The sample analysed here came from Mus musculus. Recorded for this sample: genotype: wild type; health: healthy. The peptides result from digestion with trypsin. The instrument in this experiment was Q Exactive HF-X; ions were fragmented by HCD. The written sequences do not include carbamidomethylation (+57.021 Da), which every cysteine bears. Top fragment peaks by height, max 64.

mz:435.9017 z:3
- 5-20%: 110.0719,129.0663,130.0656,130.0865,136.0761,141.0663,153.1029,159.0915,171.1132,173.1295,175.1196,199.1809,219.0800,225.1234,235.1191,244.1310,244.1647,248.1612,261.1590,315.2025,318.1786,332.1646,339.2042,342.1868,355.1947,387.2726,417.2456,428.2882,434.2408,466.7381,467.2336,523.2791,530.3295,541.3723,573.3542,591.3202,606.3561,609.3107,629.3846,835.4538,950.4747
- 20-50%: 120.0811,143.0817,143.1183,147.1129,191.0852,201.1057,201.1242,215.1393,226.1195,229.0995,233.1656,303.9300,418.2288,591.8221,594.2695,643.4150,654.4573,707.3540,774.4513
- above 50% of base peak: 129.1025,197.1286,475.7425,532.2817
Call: ELLDKICWTK, probability 99%
Elemental formula: C59H96N14O17S | Calculated monoisotopic mass: 1304.6799 Da | Mass error: +2.6 ppm | Matched intensity: 41% | Bonds covered: 8 of 9 | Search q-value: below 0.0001 | Protein's organism: Mus musculus | Residues the ladder does not order: E1-L2
Assignments:
ion	m/z
y_1-H2O	129.1025
y_1-NH3	130.0865
y_1	147.1129
W immonium	159.0915
a_2	215.1393
b_2-H2O	225.1234
y_2	248.1612
y_8^3	355.1947
y_6^2	418.2288
y_3	434.2408
y_7-H2O^2	466.7381
y_7-NH3^2	467.2336
y_7^2	475.7425
y_8-H2O^2	523.2791
y_8^2	532.2817
y_4	594.2695
y_5	707.3540
y_6	835.4538
y_7	950.4747
Likely interfering peptide: SMLLLAPK/2 at m/z 436.77, with b_2 219.0800, y_2 244.1647, y_3 315.2025, b_3 332.1646, y_4 428.2882, y_5 541.3723, y_6 654.4573